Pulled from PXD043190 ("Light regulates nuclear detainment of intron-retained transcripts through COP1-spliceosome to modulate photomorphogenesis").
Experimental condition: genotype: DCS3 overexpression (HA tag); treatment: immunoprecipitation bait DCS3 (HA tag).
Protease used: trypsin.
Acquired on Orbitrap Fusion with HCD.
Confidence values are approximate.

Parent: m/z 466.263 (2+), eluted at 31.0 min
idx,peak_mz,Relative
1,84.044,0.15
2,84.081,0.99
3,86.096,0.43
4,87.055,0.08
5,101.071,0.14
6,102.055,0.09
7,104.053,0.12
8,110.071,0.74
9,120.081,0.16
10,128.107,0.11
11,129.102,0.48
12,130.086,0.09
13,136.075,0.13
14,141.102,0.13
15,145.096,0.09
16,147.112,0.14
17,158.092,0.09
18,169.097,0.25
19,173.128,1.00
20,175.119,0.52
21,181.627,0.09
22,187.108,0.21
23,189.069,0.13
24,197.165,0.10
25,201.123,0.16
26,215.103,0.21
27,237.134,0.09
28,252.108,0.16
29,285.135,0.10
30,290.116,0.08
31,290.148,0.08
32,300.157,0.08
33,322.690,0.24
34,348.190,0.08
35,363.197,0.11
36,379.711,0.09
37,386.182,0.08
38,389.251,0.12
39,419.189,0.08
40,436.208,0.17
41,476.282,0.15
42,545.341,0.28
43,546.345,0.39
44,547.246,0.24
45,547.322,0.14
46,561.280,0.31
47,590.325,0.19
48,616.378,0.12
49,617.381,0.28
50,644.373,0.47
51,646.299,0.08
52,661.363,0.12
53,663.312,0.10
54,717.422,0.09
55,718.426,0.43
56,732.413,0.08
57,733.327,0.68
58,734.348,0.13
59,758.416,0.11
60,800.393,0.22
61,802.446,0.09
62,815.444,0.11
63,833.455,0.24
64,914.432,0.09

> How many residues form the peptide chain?
9 residues in total.

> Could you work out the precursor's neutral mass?
The neutral mass is 930.511 Da, from (m/z − 1.00728) × 2.

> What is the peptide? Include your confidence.
VDTAGVITR - firm, 98%

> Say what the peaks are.
y1 at 175.119 | y3 at 389.251 | y5 at 545.341 | y6 at 616.378 | y7 at 717.422 | b2 at 215.103 | y1-NH3 at 158.092 | a2 at 187.108 | Imm-L/I at 86.096